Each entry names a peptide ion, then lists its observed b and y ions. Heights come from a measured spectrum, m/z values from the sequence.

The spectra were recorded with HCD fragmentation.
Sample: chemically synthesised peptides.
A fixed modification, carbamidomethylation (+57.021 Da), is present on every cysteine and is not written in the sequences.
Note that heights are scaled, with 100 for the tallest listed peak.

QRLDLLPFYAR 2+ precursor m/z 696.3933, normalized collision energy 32
175.119,59 y1
246.156,7 y2
285.167,24 b2
327.174,2 y5++
398.251,6 b3
409.219,5 y3
418.753,13 b7++
492.287,3 b8++
513.278,91 b4
556.288,4 y4
573.819,3 b9++
609.338,8 b10++
626.362,18 b5
632.364,10 y10++
653.341,91 y5
739.446,62 b6
766.425,29 y6
879.509,100 y7
983.567,28 b8
994.536,25 y8
1107.620,48 y9
1146.631,10 b9
1217.668,18 b10

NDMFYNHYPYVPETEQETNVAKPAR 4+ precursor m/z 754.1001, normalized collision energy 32
175.119,9 y1
230.077,26 b2
343.209,55 y3
361.118,18 b3
428.754,4 y8++
471.304,15 y4
493.275,3 y9++
508.186,3 b4
523.934,37 y14+++
542.341,29 y5
543.211,2 b8++
557.304,5 y10++
591.737,4 b9++
621.826,9 y11++
641.409,10 y6
672.349,26 y12++
736.871,13 y13++
755.452,12 y7
785.397,100 y14++
834.931,6 y15++
856.500,20 y8
922.351,12 b7
964.989,8 y17++
1085.415,26 b8
1113.601,13 y10
1182.467,2 b9
1242.644,5 y11
1343.691,9 y12
1345.531,15 b10
1444.599,7 b11
1569.787,7 y14

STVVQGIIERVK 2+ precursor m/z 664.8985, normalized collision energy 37
147.113,5 y1
189.087,29 b2
246.181,2 y2
288.155,39 b3
387.224,10 b4
402.282,18 y3
471.790,5 y8++
521.324,5 y9++
531.325,15 y4
570.859,1 y10++
572.304,2 b6
644.409,31 y5
757.493,14 y6
798.472,3 b8
814.515,100 y7
942.573,72 y8
1041.641,43 y9
1083.616,1 b10
1140.710,8 y10

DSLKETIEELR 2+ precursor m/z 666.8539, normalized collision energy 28
175.119,11 y1
203.066,6 b2
288.203,8 y2
316.150,5 b3
417.246,7 y3
444.245,5 b4
509.282,47 y8++
546.288,16 y4
565.824,21 y9++
573.288,16 b5
609.340,38 y10++
659.372,15 y5
674.336,5 b6
760.420,55 y6
787.420,4 b7
889.463,100 y7
916.462,3 b8
1017.557,29 y8
1045.505,4 b9
1130.642,3 y9
1158.589,3 b10

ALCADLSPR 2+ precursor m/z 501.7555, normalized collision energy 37
175.119,16 y1
185.128,20 b2
272.172,23 y2
345.159,10 b3
359.204,29 y3
409.695,4 y7++
472.288,100 y4
587.315,65 y5
658.352,71 y6
818.383,88 y7

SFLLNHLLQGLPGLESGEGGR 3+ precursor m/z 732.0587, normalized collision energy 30
235.108,5 b2
289.162,5 y3
348.192,2 b3
418.204,1 y4
475.226,7 y5
479.733,60 y10++
533.806,2 b9++
536.275,1 y11++
691.301,20 y7
712.378,5 b6
804.385,7 y8
825.462,11 b7
861.406,19 y9
938.546,10 b8
958.459,100 y10
1010.529,2 b20++
1066.604,6 b9
1123.626,26 b10
1128.564,3 y12
1236.710,16 b11